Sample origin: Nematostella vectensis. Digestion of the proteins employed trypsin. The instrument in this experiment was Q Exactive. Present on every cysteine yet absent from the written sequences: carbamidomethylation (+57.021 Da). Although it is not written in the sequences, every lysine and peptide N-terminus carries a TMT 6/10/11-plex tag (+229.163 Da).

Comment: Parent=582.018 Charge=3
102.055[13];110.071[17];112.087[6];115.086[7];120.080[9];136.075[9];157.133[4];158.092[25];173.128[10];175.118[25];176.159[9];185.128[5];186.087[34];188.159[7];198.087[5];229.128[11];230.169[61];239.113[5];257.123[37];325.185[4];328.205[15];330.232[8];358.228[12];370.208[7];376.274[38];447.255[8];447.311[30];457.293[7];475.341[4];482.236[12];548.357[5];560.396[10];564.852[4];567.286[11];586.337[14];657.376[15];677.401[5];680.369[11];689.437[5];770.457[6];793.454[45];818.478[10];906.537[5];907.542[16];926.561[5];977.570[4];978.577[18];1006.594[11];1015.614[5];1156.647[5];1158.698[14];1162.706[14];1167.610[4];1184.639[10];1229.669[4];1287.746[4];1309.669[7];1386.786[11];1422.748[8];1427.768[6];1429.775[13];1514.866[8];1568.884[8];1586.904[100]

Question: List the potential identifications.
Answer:
- QVEALREELAK (99%)

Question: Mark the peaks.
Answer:
ion	m/z
cleaved tag	230.17
y1	376.27
y2	447.31
b4	657.38
b3	586.34
y8	1158.70
imm E	102.06
b1	358.23
b8	1184.64
y5	818.48
y3	560.40
a1	330.23
b2	457.29
b5	770.46
imm R-NH3	112.09
y4	689.44
a8	1156.65
b6	926.56
y9	1287.75
b8-NH3	1167.61

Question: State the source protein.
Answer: CASP C-terminal domain-containing protein (NEMVEDRAFT_v1g40279, A7T385), residues 47 to 57 (shared; other genes: 1).

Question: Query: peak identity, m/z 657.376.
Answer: Identity of m/z 657.376: b4 - the first 4 residues (QVEA), charge 1+.

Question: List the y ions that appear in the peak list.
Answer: y1, y2, y3, y4, y5, y8 and y9.